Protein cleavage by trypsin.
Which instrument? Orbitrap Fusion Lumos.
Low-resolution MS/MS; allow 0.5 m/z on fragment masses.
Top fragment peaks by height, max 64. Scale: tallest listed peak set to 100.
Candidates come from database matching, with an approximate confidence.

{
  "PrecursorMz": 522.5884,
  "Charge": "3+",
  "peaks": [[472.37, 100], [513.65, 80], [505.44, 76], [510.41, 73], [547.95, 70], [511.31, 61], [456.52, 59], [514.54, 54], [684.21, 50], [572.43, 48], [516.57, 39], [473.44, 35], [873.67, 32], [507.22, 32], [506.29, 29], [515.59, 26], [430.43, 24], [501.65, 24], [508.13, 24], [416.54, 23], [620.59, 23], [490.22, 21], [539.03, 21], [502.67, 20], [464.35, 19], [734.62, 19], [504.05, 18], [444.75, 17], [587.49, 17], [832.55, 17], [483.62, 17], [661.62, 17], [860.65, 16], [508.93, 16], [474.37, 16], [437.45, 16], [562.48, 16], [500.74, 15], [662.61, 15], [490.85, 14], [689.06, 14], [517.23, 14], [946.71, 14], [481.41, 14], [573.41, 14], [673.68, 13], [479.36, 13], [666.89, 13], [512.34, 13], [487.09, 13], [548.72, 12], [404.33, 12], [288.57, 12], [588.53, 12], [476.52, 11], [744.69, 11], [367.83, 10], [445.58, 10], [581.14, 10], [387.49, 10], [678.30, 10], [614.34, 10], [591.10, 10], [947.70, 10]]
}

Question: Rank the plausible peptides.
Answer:
* HHFTPPDFDPSIR (firm, 99%)

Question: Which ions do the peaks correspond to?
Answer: y6^2+ at 367.83, y4 at 472.37, y4 isotope at 473.44, b8^2+ at 490.22, precursor-H2O^3+ at 516.57, b9^2+ at 547.95, y5 or b10-H2O^2+ at 587.49

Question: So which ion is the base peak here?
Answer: Ion y4 is the peak at m/z 472.37: the last 4 residues (PSIR), charge 1+.

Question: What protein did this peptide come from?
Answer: 2Fe-2S ferredoxin-type domain-containing protein (SELMODRAFT_104354, D8RBK4), residues 97 to 109.

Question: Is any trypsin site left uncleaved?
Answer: Missed cleavages: none.